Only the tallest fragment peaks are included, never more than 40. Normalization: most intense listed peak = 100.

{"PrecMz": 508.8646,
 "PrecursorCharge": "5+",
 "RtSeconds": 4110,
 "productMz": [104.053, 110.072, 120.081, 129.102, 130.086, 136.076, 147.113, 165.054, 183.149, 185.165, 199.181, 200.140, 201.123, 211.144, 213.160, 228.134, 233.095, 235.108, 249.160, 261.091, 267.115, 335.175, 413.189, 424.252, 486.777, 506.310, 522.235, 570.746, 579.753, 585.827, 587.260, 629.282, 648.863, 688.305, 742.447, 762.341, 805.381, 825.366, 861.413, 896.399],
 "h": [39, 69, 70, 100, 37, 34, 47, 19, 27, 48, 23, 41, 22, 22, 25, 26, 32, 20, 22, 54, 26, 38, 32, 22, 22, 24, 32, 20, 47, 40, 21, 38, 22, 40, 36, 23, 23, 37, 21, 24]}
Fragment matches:
104.05 → imm. M
110.07 → imm. H
120.08 → imm. F
129.10 → y1-H2O
130.09 → y1-NH3
147.11 → y1
183.15 → PL-CO internal
185.17 → LV-CO internal
211.14 → PL internal
213.16 → LV internal
233.10 → a2
261.09 → b2
335.18 → y3
413.19 → y7++
522.24 → y9++
570.75 → y10-H2O++
579.75 → y10++
585.83 → b10++
587.26 → y5
629.28 → y11++
688.31 → y6
825.37 → y7
896.40 → y8
Peptide matches: {"MEVVHHKPLVIVDFAHTHDGMK": "firm"}
Mods: none | Mass error: +1.5 ppm | Intensity explained: 69% | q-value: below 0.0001 | Source protein: UDP-N-acetylmuramoyl-L-alanyl-D-glutamate--2,6-diaminopimelate ligase (murE, A0ABN0BB76) | Taxon: Helicobacter cinaedi | Order not shown by the fragments: M1-E2, V3-V10, H18-D19, G20-M21

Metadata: Derived from Helicobacter cinaedi CCUG 18818 = ATCC BAA-847. Recorded for this sample: strain: ATCC BAA-847. Proteolytic enzyme: trypsin. For these measurements the instrument was Q Exactive HF.